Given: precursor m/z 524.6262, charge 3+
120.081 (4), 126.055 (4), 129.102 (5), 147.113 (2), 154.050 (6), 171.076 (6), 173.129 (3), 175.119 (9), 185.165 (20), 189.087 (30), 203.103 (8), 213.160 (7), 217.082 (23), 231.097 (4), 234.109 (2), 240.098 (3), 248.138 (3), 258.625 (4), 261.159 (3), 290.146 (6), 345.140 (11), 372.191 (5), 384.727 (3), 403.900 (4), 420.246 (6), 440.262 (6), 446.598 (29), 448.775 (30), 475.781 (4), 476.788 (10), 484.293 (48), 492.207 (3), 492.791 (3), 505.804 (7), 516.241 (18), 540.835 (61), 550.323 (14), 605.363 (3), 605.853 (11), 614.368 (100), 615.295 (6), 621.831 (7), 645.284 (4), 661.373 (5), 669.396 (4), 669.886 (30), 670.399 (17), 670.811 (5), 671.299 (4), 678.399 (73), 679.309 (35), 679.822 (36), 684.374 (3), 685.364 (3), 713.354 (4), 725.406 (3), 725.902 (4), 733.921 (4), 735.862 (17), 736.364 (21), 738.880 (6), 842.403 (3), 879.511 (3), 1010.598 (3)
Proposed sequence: SEQFLAPVGRSRPK (prob. 90%)
Formula: C69H114N22O20
Monoisotopic mass: 1570.8580 Da
Backbone bonds with an ion: 6 of 13
Observed mass: 1570.857 Da
Order taken from the database: S1-E2, P7-P13
Annotated peaks:
120.081 4 imm F
126.055 4 unassigned
129.102 5 y1-H2O
147.113 2 y1
154.050 6 unassigned
171.076 6 unassigned
173.129 3 unassigned
175.119 9 unassigned
185.165 20 unassigned
189.087 30 a2
203.103 8 unassigned
213.160 7 unassigned
217.082 23 b2
231.097 4 unassigned
234.109 2 unassigned
240.098 3 unassigned
248.138 3 unassigned
258.625 4 unassigned
261.159 3 FL internal
290.146 6 unassigned
345.140 11 b3
372.191 5 unassigned
384.727 3 unassigned
403.900 4 unassigned
420.246 6 unassigned
440.262 6 y8-NH3++
446.598 29 unassigned
448.775 30 y8++
475.781 4 y9-NH3++
476.788 10 unassigned
484.293 48 y9++
492.207 3 b4
492.791 3 unassigned
505.804 7 unassigned
516.241 18 unassigned
540.835 61 y10++
550.323 14 unassigned
605.363 3 y11-H2O++
605.853 11 y11-NH3++
614.368 100 y11++
615.295 6 unassigned
621.831 7 unassigned
645.284 4 unassigned
661.373 5 unassigned
669.396 4 y12-H2O++
669.886 30 y12-NH3++
670.399 17 unassigned
670.811 5 unassigned
671.299 4 unassigned
678.399 73 y12++
679.309 35 unassigned
679.822 36 unassigned
684.374 3 unassigned
685.364 3 unassigned
713.354 4 unassigned
725.406 3 unassigned
725.902 4 unassigned
733.921 4 y13-H2O++
735.862 17 unassigned
736.364 21 unassigned
738.880 6 unassigned
842.403 3 unassigned
879.511 3 y8-NH3
1010.598 3 unassigned

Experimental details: Conditions of this sample: run type: standard. Precursor fragmentation: HCD. No biological sample was used; the peptides were synthesised.